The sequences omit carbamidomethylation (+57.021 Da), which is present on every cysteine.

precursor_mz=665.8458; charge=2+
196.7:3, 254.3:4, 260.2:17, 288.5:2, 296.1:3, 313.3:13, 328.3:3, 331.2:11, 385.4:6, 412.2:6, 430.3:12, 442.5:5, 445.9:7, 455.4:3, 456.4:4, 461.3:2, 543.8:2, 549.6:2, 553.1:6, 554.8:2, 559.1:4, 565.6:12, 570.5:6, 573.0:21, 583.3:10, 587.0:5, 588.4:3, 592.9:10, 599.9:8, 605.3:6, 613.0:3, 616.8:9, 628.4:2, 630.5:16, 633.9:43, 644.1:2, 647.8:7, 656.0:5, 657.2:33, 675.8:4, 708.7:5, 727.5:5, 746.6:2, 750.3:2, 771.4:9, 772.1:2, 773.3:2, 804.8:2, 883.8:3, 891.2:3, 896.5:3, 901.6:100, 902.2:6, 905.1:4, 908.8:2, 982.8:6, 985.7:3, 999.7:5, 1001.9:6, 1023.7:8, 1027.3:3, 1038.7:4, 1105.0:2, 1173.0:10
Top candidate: ASGDVPETIEGKK (very high)
Mods: none | Molecular formula: C56H95N15O22 | Precursor mass error: -0.4 ppm | Backbone bonds with an ion: 6 of 12 | Protein match: Chaperone protein ClpC1, chloroplastic (CLPC1, Q9FI56) | Protein positions: 320-332 | Measured neutral mass: 1329.677 Da | Residues whose order the peaks leave open: S2-D4, P6-I9, G11-K12
Annotated peaks:
ion	m/z
b4-H2O	313.3
b4	331.2
b5-H2O	412.2
b5	430.3
y4	461.3
b12(2+)	592.9
a7	628.4
y12(2+)	630.5
parent-H2O(2+)	657.2
y8	901.6
b10	999.7

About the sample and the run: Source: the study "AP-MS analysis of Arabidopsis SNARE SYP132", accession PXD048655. The sample originates from Arabidopsis thaliana. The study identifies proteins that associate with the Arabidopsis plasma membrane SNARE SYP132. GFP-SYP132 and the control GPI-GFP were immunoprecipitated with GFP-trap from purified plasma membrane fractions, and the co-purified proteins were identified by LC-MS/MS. Recorded for this sample: material: plasma membrane fraction, GFP-trap co-immunoprecipitate. Proteins were subjected to digestion with trypsin. Tandem mass spectra were obtained on LTQ Orbitrap Elite by means of CID fragmentation. The fragment scans are low resolution (about ±0.5 m/z).